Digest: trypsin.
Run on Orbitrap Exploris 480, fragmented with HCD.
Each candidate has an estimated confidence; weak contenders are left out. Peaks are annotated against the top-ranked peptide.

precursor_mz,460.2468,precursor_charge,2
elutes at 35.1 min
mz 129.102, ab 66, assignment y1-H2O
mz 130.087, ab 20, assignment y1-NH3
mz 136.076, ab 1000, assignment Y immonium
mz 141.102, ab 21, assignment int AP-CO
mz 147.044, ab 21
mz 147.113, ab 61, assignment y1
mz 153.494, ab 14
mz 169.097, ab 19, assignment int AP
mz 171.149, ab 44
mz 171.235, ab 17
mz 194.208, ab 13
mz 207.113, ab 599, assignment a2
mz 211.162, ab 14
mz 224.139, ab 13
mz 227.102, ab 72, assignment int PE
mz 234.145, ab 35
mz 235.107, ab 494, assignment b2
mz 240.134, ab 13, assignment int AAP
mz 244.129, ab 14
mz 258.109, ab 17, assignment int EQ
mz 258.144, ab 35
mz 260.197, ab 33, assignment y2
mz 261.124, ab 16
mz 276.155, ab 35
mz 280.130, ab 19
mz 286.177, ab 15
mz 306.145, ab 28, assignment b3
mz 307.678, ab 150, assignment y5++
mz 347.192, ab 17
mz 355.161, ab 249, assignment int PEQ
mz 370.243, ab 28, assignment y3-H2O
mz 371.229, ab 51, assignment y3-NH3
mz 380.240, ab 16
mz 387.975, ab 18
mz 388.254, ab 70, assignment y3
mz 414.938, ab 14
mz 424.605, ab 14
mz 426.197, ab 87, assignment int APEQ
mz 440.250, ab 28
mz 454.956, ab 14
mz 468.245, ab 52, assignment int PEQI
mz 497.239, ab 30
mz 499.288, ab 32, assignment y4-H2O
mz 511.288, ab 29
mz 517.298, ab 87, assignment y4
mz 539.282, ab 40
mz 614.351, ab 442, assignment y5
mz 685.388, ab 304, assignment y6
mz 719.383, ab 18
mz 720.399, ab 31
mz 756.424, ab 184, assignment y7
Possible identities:
  YAAPEQIK: 0.99
Matched intensity: 88%
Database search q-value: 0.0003
Order taken from the database: none